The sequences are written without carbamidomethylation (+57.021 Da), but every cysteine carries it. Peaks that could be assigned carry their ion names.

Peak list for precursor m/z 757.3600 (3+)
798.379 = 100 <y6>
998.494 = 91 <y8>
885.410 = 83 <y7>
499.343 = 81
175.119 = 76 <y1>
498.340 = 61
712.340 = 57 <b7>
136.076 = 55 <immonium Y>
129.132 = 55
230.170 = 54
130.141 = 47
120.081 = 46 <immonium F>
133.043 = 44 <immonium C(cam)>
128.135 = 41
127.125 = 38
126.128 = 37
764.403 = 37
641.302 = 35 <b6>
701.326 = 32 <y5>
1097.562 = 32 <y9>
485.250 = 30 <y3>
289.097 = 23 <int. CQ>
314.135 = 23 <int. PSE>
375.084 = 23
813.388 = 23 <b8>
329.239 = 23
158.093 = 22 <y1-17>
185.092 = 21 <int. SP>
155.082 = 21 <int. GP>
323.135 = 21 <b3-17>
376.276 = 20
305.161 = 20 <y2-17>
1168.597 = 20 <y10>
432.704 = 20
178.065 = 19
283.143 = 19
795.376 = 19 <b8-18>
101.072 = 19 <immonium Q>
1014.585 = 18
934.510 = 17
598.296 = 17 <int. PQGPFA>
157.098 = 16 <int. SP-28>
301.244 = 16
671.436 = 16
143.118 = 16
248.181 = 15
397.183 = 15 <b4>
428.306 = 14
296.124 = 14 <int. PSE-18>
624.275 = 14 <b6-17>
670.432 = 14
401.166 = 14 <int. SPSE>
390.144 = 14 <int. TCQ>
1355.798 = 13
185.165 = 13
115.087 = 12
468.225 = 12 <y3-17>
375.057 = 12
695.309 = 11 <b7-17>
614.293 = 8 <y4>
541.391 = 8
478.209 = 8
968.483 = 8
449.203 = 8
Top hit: NPQGPFATCQAVLSPSEYFR at M+1
Confidence: probable, 85%
Alternative assignments: NPQGPFATCQ[Deamidated]AVLSPSEYFR (outside chance, 5%)
Backbone bonds with an ion: 13 of 19; Taxon: Homo sapiens; Precursor neutral mass: 2269.058 Da (M+1 peak); Residues whose order the peaks leave open: N1-G4, P5-F6, C9-Q10, Y18-F19

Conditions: The sample comes from Homo sapiens. Induced sputum cell-free supernatant, tryptic digest, TMT isobaric labelling of matched samples per set, LC-MS/MS on Q Exactive with fast and sensitive acquisition methods. Protein digestion was performed with trypsin. The fragments were produced by HCD.